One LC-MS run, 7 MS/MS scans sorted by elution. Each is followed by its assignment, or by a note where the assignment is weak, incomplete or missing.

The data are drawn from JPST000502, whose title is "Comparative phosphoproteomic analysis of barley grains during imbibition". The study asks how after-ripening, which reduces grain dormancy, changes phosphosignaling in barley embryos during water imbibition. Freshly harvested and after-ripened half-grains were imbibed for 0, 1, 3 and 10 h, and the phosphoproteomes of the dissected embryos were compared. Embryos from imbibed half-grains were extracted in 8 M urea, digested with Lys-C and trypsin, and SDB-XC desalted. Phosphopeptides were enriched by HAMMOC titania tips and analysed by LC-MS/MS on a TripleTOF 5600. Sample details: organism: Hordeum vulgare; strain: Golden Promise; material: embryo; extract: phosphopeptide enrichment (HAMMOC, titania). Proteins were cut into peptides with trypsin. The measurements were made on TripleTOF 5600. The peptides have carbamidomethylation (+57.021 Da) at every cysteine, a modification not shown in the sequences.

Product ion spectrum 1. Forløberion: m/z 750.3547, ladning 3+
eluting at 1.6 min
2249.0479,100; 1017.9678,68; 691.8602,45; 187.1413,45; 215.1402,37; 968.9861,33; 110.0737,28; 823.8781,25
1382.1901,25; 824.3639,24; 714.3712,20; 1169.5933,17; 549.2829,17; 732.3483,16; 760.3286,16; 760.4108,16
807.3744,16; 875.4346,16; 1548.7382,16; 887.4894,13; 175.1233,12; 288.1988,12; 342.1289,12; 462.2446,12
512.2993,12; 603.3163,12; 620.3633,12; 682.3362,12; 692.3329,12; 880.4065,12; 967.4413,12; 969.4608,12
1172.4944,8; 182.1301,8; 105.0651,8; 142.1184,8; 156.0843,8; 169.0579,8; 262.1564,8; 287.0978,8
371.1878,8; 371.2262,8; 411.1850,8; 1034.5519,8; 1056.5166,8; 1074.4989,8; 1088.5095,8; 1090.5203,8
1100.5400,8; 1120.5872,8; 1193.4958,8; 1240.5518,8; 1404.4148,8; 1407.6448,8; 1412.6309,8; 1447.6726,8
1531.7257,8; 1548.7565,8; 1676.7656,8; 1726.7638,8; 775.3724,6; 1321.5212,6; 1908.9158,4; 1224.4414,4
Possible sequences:
* TITSSLGAGSSS(ph)SRYPVEQNK | 0.30
* TITSSLGAGS(ph)SSSRYPVEQNK | 0.30
* TITSSLGAGSS(ph)SSRYPVEQNK | 0.25
Positional isomers that this scan does not fully resolve.
Matched peaks (first sequence):
| m/z | ion |
|---|---|
| 187.1413 | a2 |
| 215.1402 | b2 |
| 288.1988 | a3 |
| 682.3362 | y12-H3PO4++ |
| 714.3712 | y6 |
| 823.8781 | y15++ |
| 875.4346 | b10 |
| 880.4065 | y16++ |
| 967.4413 | y18++ |
| 968.9861 | y19-H3PO4++ |
| 1017.9678 | y19++ |
| 1074.4989 | y20++ |
| 1120.5872 | y9 |
| 1548.7382 | y15-H3PO4 |
| 2249.0479 | p |

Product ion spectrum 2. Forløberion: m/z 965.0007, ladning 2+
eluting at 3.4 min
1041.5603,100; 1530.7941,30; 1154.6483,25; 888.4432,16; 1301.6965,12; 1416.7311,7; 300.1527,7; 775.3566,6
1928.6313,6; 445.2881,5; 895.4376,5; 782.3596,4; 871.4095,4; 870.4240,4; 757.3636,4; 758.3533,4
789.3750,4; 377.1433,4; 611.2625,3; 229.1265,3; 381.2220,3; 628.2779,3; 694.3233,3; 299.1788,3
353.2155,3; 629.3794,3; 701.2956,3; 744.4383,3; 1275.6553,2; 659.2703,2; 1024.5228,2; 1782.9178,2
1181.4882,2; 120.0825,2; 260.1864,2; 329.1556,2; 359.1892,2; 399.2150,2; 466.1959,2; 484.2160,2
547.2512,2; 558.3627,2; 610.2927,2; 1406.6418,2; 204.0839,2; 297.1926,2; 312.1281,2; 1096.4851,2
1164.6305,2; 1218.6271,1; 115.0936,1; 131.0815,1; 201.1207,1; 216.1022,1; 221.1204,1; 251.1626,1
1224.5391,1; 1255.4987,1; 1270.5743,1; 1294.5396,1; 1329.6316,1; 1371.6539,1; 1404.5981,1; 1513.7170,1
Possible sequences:
* EVAVNDFLPAEDAINAIK | 0.99
PTMs: none
Elemental formula: C86H137N21O29
Cleavages seen: 9 of 17
Residues the ladder does not order: E1-A3, P9-E11, D12-A13, I14-I17
Matched peaks:
| m/z | ion |
|---|---|
| 120.0825 | imm. F |
| 201.1207 | a2 |
| 300.1527 | b3 |
| 558.3627 | y5 |
| 610.2927 | b6-H2O |
| 611.2625 | b6-NH3 |
| 744.4383 | y7 |
| 757.3636 | b7-H2O |
| 775.3566 | b7 |
| 870.4240 | b8-H2O |
| 871.4095 | b8-NH3 |
| 888.4432 | b8 |
| 1024.5228 | y10-NH3 |
| 1041.5603 | y10 |
| 1154.6483 | y11 |
| 1301.6965 | y12 |
| 1371.6539 | b13 |
| 1416.7311 | y13 |
| 1530.7941 | y14 |
| 1782.9178 | b17 |

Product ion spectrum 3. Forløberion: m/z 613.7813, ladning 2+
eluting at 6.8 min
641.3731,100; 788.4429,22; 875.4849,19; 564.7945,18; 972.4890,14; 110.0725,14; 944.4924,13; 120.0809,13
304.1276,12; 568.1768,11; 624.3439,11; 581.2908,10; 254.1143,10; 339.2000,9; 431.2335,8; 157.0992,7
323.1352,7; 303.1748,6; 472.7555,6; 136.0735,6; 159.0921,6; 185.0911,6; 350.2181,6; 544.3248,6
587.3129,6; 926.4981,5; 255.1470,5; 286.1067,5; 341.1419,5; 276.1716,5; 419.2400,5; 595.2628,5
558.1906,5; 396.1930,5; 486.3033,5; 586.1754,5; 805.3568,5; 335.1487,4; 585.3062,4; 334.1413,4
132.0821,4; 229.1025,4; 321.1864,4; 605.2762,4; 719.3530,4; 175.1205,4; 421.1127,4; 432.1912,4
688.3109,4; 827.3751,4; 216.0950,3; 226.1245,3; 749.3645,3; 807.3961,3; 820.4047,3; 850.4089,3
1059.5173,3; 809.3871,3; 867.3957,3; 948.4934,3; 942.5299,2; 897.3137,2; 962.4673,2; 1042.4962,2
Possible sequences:
* SPS(ph)SFPLQQR | 0.98
PTMs: phosphorylation on S3
Elemental formula: C50H80N15O19P
Cleavages seen: 8 of 9
Residues the ladder does not order: S1-P2
Matched peaks:
| m/z | ion |
|---|---|
| 120.0809 | imm. F |
| 157.0992 | a2 |
| 175.1205 | y1 |
| 185.0911 | b2 |
| 254.1143 | b3-H3PO4 |
| 303.1748 | y2 |
| 321.1864 | y5++ |
| 339.2000 | int. PLQ |
| 341.1419 | b4-H3PO4 |
| 421.1127 | b4-H2O |
| 431.2335 | y3 |
| 472.7555 | y8-H3PO4++ |
| 544.3248 | y4 |
| 564.7945 | p-H3PO4++ |
| 568.1768 | b5-H2O |
| 605.2762 | p-NH3++ |
| 624.3439 | y5-NH3 |
| 641.3731 | y5 |
| 788.4429 | y6 |
| 875.4849 | y7 |
| 944.4924 | y8-H3PO4 |

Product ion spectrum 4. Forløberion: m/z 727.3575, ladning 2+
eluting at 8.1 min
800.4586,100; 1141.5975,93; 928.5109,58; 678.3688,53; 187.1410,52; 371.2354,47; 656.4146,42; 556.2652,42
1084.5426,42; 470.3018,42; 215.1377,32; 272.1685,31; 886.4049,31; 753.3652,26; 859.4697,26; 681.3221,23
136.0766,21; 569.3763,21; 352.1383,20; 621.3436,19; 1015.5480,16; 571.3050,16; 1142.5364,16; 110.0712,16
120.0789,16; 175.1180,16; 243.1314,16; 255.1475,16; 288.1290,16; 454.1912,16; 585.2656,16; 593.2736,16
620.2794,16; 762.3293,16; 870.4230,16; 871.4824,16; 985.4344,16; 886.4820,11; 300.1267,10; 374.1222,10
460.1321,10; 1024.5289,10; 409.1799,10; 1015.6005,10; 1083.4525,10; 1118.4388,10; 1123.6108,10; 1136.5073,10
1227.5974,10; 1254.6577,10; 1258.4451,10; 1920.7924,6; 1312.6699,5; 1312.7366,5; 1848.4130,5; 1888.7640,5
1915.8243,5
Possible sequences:
* TLGS(ph)SGAGSSVVVPR | 0.95
PTMs: phosphorylation on S4
Elemental formula: C57H101N18O24P
Cleavages seen: 11 of 14
Residues the ladder does not order: T1-L2, G3-S4, G8-S9
Matched peaks:
| m/z | ion |
|---|---|
| 175.1180 | y1 |
| 187.1410 | a2 |
| 215.1377 | b2 |
| 255.1475 | y2-NH3 |
| 272.1685 | y2 |
| 371.2354 | y3 |
| 470.3018 | y4 |
| 556.2652 | b7-H3PO4 |
| 569.3763 | y5 |
| 571.3050 | y13-H3PO4++ |
| 620.2794 | y13++ |
| 656.4146 | y6 |
| 678.3688 | p-H3PO4++ |
| 800.4586 | y8 |
| 871.4824 | y9 |
| 886.4049 | b11-H3PO4 |
| 928.5109 | y10 |
| 1015.5480 | y11 |
| 1083.4525 | b12 |
| 1084.5426 | b13-H3PO4 |
| 1141.5975 | y13-H3PO4 |
| 1254.6577 | y14-H3PO4 |

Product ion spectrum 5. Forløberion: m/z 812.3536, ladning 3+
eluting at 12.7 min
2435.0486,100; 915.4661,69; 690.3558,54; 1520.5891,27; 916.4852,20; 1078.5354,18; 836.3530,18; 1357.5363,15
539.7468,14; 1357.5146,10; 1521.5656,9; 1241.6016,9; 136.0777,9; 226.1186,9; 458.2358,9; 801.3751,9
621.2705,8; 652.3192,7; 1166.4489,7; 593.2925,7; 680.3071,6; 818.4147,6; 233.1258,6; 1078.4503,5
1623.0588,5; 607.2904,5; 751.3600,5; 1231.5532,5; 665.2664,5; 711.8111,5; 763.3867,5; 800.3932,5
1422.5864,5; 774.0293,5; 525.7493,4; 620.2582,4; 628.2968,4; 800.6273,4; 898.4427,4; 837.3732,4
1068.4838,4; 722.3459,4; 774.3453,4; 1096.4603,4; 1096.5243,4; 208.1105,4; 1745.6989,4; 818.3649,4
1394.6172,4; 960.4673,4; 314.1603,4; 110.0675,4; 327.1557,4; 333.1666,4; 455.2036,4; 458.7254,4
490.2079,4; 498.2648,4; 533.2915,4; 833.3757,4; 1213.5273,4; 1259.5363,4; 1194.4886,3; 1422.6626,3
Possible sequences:
* HREEGASS(ph)PYYYPQPGTRYP | 0.75
* HREEGAS(ph)SPYYYPQPGTRYP | 0.15
Positional isomers that this scan does not fully resolve.
Matched peaks (first sequence):
| m/z | ion |
|---|---|
| 136.0777 | imm. Y |
| 226.1186 | int. PQ |
| 458.2358 | y8++ |
| 593.2925 | y5 |
| 652.3192 | a6 |
| 680.3071 | b6 |
| 690.3558 | y6 |
| 711.8111 | b12-H3PO4++ |
| 751.3600 | y12++ |
| 800.3932 | y7-H2O |
| 801.3751 | y7-NH3 |
| 818.4147 | y7 |
| 836.3530 | b8-H3PO4 |
| 898.4427 | y8-NH3 |
| 915.4661 | y8 |
| 1078.5354 | y9 |
| 1096.4603 | b10-H3PO4 |
| 1241.6016 | y10 |
| 1259.5363 | b11-H3PO4 |
| 1357.5146 | b11 |
| 1422.5864 | b12-H3PO4 |
| 1520.5891 | b12 |
| 1745.6989 | b14 |
| 2435.0486 | p |

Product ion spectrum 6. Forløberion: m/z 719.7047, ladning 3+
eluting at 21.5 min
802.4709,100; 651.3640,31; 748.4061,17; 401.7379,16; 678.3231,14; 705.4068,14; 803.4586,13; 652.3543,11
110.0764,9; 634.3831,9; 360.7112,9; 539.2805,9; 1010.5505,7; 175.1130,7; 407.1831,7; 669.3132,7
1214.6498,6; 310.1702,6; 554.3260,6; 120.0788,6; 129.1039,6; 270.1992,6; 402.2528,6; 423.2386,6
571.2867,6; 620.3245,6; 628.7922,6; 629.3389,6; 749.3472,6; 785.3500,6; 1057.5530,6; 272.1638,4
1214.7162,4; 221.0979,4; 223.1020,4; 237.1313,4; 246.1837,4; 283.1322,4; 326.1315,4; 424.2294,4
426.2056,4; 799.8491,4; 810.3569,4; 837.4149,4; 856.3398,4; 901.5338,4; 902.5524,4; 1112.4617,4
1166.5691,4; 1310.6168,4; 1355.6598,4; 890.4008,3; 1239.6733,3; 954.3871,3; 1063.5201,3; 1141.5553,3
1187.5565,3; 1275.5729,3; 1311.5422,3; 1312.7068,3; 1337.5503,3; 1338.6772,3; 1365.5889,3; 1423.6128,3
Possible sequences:
* RLPSQS(ph)PPPDTVPASTSLVK | 0.90
PTMs: phosphorylation on S6
Elemental formula: C91H154N25O33P
Cleavages seen: 7 of 19
Residues the ladder does not order: R1-S6, P9-T11, S15-L18, V19-K20
Matched peaks:
| m/z | ion |
|---|---|
| 129.1039 | y1-H2O |
| 246.1837 | y2 |
| 401.7379 | y8++ |
| 423.2386 | b8-H3PO4++ |
| 628.7922 | b11++ |
| 629.3389 | b12-H3PO4++ |
| 634.3831 | y6 |
| 651.3640 | b6-H3PO4 |
| 669.3132 | b12-H2O++ |
| 678.3231 | b12++ |
| 705.4068 | y7 |
| 748.4061 | b7-H3PO4 |
| 749.3472 | b6 |
| 802.4709 | y8 |
| 901.5338 | y9 |
| 1057.5530 | b10-H3PO4 |
| 1214.6498 | y12 |
| 1355.6598 | b12 |

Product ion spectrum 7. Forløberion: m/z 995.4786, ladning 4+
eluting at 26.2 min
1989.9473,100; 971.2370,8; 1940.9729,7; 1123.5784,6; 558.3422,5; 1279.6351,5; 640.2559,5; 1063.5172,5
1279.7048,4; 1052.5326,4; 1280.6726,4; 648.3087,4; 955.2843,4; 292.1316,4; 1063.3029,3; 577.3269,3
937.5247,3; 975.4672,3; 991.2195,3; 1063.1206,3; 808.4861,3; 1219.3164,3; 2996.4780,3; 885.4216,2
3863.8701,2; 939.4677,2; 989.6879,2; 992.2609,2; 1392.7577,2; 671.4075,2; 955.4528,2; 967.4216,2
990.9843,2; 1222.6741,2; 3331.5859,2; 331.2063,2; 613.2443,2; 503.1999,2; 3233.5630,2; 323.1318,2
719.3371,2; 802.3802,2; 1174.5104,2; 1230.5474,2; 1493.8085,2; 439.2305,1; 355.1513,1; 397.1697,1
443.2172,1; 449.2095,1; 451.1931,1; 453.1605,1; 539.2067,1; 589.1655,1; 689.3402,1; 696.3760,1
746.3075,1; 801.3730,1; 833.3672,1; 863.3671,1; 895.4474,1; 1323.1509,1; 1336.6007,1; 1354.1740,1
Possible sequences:
* YQNNKPGT(ph)PVRSPANNDAQESHTIGVADEHIGAVVGR | 0.65
* YQNNKPGTPVRS(ph)PANNDAQESHTIGVADEHIGAVVGR | 0.20
* YQNNKPGTPVRSPANNDAQES(ph)HTIGVADEHIGAVVGR | 0.05
Positional isomers that this scan does not fully resolve.
Matched peaks (first sequence):
| m/z | ion |
|---|---|
| 292.1316 | b2 |
| 331.2063 | y3 |
| 439.2305 | int. SHTI |
| 443.2172 | b8-H3PO4++ |
| 558.3422 | y6 |
| 648.3087 | b5 |
| 671.4075 | y7 |
| 802.3802 | b7 |
| 808.4861 | y8 |
| 885.4216 | b8-H3PO4 |
| 937.5247 | y9 |
| 967.4216 | b17++ |
| 990.9843 | p-H2O++++ |
| 991.2195 | p-NH3++++ |
| 1052.5326 | y10 |
| 1123.5784 | y11 |
| 1222.6741 | y12 |
| 1392.7577 | y14 |
| 1493.8085 | y15 |
| 1989.9473 | p++ |
| 2996.4780 | y29 |
| 3233.5630 | y32-H3PO4 |
| 3331.5859 | y32 |